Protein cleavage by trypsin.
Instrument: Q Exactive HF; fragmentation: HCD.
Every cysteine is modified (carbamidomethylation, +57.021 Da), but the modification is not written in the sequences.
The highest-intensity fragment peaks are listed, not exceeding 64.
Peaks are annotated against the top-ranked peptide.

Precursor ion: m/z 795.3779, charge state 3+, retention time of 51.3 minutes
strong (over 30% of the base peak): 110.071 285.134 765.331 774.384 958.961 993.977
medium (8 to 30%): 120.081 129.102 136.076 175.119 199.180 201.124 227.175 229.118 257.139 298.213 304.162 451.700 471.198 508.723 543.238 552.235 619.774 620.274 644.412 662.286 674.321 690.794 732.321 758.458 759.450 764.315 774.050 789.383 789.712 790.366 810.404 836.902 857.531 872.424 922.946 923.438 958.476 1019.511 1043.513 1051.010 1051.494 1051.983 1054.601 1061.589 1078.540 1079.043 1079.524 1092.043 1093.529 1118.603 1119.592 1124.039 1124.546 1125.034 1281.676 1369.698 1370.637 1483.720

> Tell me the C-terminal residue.
Arginine, i.e. R.

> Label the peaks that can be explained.
110.071 [imm(H)], 120.081 [imm(F)], 136.076 [imm(Y)], 175.119 [y1], 257.139 [a2], 285.134 [b2], 451.700 [b7 2+], 471.198 [b4], 508.723 [b8 2+], 543.238 [b9-H2O 2+], 552.235 [b9 2+], 644.412 [y6], 662.286 [b11 2+], 690.794 [b12 2+], 758.458 [y7], 764.315 [b13 2+], 765.331 [b6], 774.050 [precursor-CH4SO 3+], 774.384 [precursor-CH4SO 3+ iso1], 789.383 [precursor-H2O 3+], 789.712 [precursor-NH3 3+], 810.404 [y15 2+], 857.531 [y8], 1054.601 [y11-CH4SO], 1061.589 [y10], 1092.043 [y20-CH4SO 2+], 1118.603 [y11], 1124.039 [y20 2+], 1124.546 [y20 2+ iso1], 1281.676 [y12]

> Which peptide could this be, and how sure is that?
HFADFFHNSYGGM(ox)VNSALVVR
Assignment confidence: 99%

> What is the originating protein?
Amine oxidase (F2P81_014458, A0A6A4SJ03), residues 1692 to 1712 (other genes whose proteins hold it: 1).